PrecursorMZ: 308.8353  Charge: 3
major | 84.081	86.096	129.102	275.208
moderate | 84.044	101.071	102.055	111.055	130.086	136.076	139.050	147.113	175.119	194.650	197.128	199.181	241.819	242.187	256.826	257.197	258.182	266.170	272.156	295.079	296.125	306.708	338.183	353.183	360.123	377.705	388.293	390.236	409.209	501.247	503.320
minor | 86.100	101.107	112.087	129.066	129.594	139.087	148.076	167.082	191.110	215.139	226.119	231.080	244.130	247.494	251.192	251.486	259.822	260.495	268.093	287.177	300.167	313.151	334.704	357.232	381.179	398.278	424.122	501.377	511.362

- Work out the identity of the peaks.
  147.113 is y1 +K | 275.208 is y2 +K | 388.293 is y3 +L | 194.650 is y3++ | 501.377 is y4 +I | 251.192 is y4++ | 259.822 is y6+++ +M(ox)E | 295.079 is b2 +M(ox)M(ox) | 424.122 is b3 +E | 129.102 is y1-H2O | 130.086 is y1-NH3 | 257.197 is y2-H2O | 258.182 is y2-NH3 | 129.594 is y2-NH3++ | 306.708 is y5-H2O++ | 231.080 is b2-CH4SO | 360.123 is b3-CH4SO | 381.179 is b6-NH3++ | 84.044 is imm E-H2O | 84.081 is imm K-NH3 | 86.096 is imm L/I | 101.107 is imm K | 102.055 is imm E

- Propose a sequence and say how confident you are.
  #1 M(ox)M(ox)EILKK	near certain